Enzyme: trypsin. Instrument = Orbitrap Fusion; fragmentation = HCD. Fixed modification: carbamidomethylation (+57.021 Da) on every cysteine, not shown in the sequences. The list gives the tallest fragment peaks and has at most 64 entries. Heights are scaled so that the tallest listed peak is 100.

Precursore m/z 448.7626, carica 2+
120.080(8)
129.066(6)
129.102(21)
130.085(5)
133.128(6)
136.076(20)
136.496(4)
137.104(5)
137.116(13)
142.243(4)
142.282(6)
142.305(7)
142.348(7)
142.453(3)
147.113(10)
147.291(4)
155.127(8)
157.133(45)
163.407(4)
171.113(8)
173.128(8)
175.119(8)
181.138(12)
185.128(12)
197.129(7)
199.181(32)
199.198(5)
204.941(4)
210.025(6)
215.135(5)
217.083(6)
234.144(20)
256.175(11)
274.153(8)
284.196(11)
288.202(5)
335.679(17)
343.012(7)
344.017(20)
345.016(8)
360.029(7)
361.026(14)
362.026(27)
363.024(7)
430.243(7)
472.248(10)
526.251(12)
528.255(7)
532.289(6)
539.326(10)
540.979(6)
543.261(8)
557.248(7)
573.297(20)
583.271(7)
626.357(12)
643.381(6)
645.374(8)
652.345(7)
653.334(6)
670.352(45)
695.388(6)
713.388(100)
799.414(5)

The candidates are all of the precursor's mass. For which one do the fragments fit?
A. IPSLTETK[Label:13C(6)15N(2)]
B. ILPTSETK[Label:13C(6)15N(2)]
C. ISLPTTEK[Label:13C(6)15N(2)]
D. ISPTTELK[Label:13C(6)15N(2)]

Best fit: B
Compare the matched b and y ions: 2 for A, 6 for B, 1 for C and 1 for D.

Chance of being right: 0.99
Peak assignments:
y1-H2O 137.116
y1 155.127
a2 199.181
y2 256.175
y6^2+ 335.679
y4 472.248
y5 573.297
y6-H2O 652.345
y6 670.352